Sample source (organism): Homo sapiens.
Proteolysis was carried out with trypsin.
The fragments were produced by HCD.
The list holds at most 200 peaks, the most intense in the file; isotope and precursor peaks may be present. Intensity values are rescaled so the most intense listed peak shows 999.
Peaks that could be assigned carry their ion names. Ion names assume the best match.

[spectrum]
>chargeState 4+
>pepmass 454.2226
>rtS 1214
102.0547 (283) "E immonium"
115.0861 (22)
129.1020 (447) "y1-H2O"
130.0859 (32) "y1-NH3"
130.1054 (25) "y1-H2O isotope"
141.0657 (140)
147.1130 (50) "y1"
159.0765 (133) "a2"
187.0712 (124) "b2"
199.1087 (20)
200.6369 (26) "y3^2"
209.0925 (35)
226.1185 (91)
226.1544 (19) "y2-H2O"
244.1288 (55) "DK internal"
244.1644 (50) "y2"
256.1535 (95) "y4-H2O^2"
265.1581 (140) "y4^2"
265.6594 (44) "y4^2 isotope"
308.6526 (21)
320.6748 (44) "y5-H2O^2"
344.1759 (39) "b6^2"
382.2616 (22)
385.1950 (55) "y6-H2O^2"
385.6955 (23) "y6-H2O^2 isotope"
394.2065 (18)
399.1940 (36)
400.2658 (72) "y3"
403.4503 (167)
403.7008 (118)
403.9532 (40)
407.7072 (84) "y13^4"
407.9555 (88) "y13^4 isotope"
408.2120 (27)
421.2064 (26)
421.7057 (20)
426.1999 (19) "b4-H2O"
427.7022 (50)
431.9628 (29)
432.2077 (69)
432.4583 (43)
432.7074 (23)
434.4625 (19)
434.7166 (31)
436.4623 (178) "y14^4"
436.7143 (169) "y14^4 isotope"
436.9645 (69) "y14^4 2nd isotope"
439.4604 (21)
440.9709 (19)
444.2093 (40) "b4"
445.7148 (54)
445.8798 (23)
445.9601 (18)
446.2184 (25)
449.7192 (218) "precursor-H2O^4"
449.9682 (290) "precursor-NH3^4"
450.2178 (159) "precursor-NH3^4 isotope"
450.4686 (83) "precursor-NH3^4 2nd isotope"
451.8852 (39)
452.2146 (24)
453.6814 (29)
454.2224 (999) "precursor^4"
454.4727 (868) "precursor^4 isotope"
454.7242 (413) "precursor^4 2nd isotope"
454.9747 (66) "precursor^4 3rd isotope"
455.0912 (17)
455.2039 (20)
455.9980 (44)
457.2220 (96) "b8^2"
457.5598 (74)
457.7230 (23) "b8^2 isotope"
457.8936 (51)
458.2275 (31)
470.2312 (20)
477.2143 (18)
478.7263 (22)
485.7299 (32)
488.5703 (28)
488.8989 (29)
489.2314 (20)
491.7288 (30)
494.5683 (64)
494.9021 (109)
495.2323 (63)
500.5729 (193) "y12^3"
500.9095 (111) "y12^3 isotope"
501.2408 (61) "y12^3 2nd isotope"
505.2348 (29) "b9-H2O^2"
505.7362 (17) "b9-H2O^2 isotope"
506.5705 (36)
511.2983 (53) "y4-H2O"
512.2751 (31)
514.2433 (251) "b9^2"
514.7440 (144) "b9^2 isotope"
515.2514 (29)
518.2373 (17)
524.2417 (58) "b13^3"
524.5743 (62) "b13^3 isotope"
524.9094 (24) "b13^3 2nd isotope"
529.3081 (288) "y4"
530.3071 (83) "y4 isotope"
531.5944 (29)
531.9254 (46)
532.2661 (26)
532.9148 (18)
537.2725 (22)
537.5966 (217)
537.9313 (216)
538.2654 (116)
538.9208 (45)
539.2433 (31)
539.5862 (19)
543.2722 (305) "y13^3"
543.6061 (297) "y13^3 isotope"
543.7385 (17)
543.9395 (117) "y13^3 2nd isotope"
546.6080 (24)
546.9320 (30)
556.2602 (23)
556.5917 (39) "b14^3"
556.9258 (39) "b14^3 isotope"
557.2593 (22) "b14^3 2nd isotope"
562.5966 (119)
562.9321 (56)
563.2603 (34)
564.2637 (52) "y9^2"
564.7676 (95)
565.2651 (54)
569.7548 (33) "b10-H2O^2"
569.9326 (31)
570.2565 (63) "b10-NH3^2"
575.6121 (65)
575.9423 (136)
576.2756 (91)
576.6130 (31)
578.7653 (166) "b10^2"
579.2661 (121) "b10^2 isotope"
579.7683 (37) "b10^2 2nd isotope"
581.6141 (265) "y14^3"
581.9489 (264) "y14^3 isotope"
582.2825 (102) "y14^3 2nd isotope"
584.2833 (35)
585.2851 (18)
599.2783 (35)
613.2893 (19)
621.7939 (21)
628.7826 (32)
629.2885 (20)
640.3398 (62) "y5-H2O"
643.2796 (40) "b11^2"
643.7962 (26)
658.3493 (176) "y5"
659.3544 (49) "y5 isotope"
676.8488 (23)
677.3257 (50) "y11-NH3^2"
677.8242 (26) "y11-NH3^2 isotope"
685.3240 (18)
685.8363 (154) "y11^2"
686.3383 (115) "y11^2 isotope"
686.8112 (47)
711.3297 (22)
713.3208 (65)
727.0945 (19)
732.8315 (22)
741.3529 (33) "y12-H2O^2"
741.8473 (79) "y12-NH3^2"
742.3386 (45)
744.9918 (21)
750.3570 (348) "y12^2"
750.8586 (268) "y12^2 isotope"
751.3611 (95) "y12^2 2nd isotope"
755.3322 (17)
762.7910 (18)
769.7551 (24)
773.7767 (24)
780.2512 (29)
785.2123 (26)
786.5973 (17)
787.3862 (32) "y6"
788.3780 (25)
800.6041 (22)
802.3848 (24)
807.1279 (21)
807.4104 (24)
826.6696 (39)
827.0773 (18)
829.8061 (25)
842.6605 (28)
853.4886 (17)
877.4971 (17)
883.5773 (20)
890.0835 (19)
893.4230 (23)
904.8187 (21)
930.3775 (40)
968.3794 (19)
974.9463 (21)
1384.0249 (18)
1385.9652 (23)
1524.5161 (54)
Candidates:
- ADKESRPENEEERPK - 0.99
Modified residues: none | Molecular formula: C73H120N24O30 | Theoretical neutral mass: 1812.8602 Da | Mass error: +0.6 ppm | Bond coverage: 12 of 14 | Neutral mass: 1812.861 Da | Order not fixed by the main ion series: S5-R6, P7-E8